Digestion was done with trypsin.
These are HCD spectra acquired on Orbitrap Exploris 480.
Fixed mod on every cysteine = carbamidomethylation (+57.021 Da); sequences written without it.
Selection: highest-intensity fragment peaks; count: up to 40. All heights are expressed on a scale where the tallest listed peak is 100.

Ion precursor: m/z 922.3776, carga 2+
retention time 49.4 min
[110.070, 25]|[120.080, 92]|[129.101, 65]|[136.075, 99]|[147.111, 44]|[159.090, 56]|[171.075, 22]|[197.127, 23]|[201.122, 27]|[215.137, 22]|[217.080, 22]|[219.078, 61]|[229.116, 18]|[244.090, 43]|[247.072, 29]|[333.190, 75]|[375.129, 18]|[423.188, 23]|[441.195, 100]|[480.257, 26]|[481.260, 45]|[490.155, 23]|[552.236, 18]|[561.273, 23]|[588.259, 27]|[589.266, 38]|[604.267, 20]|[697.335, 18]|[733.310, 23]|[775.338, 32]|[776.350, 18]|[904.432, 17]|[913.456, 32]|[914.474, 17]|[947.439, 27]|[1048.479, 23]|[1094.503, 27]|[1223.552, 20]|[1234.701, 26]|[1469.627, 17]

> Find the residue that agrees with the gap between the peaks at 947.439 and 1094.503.
Peak-to-peak difference 147.064; matches phenylalanine (F), residue mass 147.068.

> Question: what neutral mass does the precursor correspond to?
The calculation (m/z − 1.00728) × 2 returns 1842.741 Da.

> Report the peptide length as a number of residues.
The peptide has 15 residues.

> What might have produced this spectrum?
DMQDMEFTIEDGHLY, 99%

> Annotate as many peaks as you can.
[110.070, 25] Imm-H|[120.080, 92] Imm-F|[129.101, 65] none|[136.075, 99] Imm-Y|[147.111, 44] none|[159.090, 56] none|[171.075, 22] none|[197.127, 23] none|[201.122, 27] none|[215.137, 22] none|[217.080, 22] none|[219.078, 61] a2|[229.116, 18] none|[244.090, 43] none|[247.072, 29] b2|[333.190, 75] none|[375.129, 18] b3|[423.188, 23] none|[441.195, 100] none|[480.257, 26] none|[481.260, 45] none|[490.155, 23] b4|[552.236, 18] none|[561.273, 23] none|[588.259, 27] none|[589.266, 38] none|[604.267, 20] y5|[697.335, 18] none|[733.310, 23] y6|[775.338, 32] none|[776.350, 18] none|[904.432, 17] none|[913.456, 32] none|[914.474, 17] none|[947.439, 27] y8|[1048.479, 23] none|[1094.503, 27] y9|[1223.552, 20] y10|[1234.701, 26] none|[1469.627, 17] y12

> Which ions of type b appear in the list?
b2, b3 and b4.